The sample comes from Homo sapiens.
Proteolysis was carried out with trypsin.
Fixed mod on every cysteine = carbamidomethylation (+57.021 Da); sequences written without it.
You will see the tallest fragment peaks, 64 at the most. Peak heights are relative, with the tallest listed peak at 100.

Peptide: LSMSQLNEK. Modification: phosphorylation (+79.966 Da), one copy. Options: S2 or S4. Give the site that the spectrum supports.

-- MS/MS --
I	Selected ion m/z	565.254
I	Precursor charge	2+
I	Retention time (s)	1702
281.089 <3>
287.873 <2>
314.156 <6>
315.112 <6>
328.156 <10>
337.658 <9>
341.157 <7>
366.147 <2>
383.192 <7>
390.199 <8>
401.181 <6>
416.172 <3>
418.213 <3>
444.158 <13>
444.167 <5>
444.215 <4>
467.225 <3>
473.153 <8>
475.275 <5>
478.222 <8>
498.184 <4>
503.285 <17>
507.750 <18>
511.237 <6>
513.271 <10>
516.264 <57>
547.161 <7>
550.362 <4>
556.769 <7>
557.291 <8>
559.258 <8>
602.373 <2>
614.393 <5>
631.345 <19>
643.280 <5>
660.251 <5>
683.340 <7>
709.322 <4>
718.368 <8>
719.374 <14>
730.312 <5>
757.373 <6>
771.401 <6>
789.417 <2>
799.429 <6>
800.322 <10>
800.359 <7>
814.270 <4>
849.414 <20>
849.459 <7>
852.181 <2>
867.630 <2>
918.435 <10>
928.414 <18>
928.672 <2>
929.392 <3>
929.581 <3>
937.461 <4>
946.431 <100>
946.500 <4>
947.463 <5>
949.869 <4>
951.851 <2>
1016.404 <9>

The observation of b2 at 281.089, y6 at 718.368 and y7 at 849.414 is consistent with S2 and inconsistent with S4. The modified residue is S2: LS(+79.97)MSQLNEK.

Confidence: 99%
Fragment ions: b2 281.089, b3-H3PO4 314.156, y3 390.199, b4-H3PO4 401.181, y4 503.285, parent-H3PO4++ 516.264, y5 631.345, y6 718.368, y7 849.414, y8-H3PO4 918.435, y8 1016.404